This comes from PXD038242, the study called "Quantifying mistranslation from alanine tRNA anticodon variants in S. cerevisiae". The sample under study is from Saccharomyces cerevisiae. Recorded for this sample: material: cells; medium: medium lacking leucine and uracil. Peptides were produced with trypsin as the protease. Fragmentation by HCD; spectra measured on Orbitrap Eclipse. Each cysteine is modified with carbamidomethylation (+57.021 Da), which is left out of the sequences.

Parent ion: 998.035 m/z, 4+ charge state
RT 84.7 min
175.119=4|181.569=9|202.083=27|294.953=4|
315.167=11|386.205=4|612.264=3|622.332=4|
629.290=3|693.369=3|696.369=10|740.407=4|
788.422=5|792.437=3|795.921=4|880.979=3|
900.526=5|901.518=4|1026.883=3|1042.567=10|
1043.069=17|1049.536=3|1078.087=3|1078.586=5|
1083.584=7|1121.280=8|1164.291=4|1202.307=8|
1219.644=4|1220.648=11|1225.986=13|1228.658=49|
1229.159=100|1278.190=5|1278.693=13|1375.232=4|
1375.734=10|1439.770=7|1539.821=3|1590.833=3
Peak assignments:
mz,ion
175.119,y1+
202.083,b2+
315.167,b3+
386.205,b4+
612.264,b6-NH3+
629.290,b6+
696.369,y6+
788.422,y14++
1042.567,y19++
1043.069,y19++ isotope
1078.087,y20++
1078.586,y20++ isotope
1219.644,y23-H2O++
1228.658,y23++
1229.159,y23++ isotope
1278.190,y24++
1278.693,y24++ isotope
1375.232,y26++
1375.734,y26++ isotope
Interpretation: SNIANEIK(+42.01)SIQGHVPGFAPNLAIIQVGNRPDSATYVR [90%]
Molecular formula: C176H282N52O54 | Monoisotopic mass: 3988.0919 Da | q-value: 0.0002 | Protein: C-1-tetrahydrofolate synthase, cytoplasmic (ADE3, P07245) | Observed mass: 3988.111 Da